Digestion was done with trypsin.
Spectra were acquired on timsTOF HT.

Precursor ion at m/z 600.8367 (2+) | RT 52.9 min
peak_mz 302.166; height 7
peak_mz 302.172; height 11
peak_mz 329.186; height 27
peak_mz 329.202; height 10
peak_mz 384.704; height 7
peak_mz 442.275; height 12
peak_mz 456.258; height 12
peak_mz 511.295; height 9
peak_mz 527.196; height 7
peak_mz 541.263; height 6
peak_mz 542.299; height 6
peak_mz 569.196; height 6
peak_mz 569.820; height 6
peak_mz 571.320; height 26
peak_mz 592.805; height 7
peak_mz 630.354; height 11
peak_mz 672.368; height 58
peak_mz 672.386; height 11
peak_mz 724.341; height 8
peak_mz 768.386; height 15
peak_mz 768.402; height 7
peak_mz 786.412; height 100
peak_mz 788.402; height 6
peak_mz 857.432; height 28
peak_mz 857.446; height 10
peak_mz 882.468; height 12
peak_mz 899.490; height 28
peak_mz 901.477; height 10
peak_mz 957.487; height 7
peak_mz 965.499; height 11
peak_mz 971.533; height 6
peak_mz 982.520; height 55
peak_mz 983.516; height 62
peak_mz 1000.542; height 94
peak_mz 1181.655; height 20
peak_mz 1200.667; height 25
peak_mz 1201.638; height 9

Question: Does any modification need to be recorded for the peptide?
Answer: No modification to report.

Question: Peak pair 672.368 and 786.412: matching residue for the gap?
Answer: For a gap of 114.044, the match is asparagine (N), with residue mass 114.043.

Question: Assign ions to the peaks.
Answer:
302.172	b3
384.704	y7-H2O 2+
442.275	y4
511.295	b5-H2O
571.320	y5
630.354	b6
672.368	y6
768.402	y7-H2O
786.412	y7
882.468	y8-NH3
899.490	y8
982.520	y9-H2O
983.516	y9-NH3
1000.542	y9

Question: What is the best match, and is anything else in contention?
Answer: TVTLNTELPGR
Chance of being right: 99%

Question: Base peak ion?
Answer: Peak m/z 786.412 -> y7: the last 7 residues (NTELPGR), charge 1+.

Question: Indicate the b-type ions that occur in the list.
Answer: b3 and b6.

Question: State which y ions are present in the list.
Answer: y4, y5, y6, y7, y8 and y9.

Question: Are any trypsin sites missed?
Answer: No site was missed.